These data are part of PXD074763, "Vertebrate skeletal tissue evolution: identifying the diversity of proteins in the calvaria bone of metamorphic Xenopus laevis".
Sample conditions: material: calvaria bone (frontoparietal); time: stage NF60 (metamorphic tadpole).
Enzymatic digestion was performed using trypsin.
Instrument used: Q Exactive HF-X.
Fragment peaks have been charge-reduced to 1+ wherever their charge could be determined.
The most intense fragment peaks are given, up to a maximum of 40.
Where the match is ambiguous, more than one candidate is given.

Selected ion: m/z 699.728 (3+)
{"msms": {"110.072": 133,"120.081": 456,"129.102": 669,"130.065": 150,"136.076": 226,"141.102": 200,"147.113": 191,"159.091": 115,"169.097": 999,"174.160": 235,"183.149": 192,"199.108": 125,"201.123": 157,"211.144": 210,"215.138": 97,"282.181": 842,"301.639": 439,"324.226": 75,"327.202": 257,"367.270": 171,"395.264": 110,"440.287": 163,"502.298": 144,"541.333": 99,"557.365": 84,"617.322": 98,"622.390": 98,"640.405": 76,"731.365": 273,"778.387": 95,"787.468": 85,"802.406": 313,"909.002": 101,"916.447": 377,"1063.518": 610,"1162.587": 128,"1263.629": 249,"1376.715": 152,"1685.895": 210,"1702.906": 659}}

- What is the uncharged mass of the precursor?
  2096.162 Da = 3 × (m/z − 1.00728).

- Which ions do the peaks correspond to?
  120.08 imm. F; 129.10 y1-H2O; 141.10 PA-CO internal; 147.11 y1; 169.10 PA internal; 183.15 a2; 199.11 PT internal; 201.12 TV internal; 211.14 b2; 215.14 LT internal; 282.18 b3; 327.20 PTK internal; 367.27 a4; 395.26 b4; 440.29 LPTK internal; 502.30 y4; 541.33 PTKLT internal; 617.32 y5; 640.41 PTKLTV internal; 731.37 y6; 802.41 y7; 916.45 y8; 1063.52 y9; 1162.59 y10; 1263.63 y11; 1376.72 y12; 1685.90 y15-NH3; 1702.91 y15

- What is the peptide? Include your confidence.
  IPALPTKLTVFNANDNQIK
Probability correct: 99%

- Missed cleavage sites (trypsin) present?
  The enzyme failed to cut after K7, giving a count of 1.

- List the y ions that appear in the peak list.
  y1, y4, y5, y6, y7, y8, y9, y10, y11, y12 and y15.

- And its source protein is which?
  Mimecan (ogn.S, Q66KZ5), residues 175 to 193.

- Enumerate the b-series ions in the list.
  b2, b3 and b4.